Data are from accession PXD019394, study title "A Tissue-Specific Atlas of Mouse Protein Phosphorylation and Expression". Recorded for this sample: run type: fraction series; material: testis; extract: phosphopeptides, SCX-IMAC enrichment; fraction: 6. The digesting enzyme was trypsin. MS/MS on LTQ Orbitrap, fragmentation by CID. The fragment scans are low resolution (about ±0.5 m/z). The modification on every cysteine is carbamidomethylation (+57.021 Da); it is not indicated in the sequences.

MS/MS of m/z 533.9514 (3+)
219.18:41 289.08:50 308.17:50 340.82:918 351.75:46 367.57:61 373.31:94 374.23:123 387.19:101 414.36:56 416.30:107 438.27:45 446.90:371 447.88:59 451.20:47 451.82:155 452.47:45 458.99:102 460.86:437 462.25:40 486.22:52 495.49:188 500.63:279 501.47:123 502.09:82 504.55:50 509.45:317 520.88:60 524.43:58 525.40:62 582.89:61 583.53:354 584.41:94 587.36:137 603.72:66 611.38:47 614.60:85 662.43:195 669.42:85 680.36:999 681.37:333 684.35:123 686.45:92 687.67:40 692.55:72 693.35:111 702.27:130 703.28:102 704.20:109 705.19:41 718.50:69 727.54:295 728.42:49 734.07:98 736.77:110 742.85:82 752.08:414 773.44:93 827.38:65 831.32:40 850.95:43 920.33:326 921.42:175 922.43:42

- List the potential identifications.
  PPTYKDAFPPLPEK
Reliability: near certain, 99%

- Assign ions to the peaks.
  y3 at 373.31 | y4 at 486.22 | y5 at 583.53 | y6 at 680.36 | y6 2+ at 340.82 | y7 at 827.38 | y7 2+ at 414.36 | y13 2+ at 752.08 | b4 at 458.99 | b5 at 587.36 | b6 at 702.27 | b6 2+ at 351.75 | b7 at 773.44 | b7 2+ at 387.19 | b8 at 920.33 | b8 2+ at 460.86 | b9 2+ at 509.45 | b11 2+ at 614.60 | b13 2+ at 727.54 | y13-H2O 2+ at 742.85 | b6-H2O at 684.35 | b8-H2O 2+ at 451.82 | y5 iso1 at 584.41 | y6 iso1 at 681.37 | b8 iso1 at 921.42

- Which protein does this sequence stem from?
  Vigilin (Hdlbp, Q8VDJ3), residues 37 to 50.

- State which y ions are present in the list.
  y3, y4, y5, y6, y7 and y13.

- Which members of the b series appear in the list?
  b4, b5, b6, b7, b8, b9, b11 and b13.

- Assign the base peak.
  m/z 680.36, ion y6, the last 6 residues (PPLPEK), charge 1+.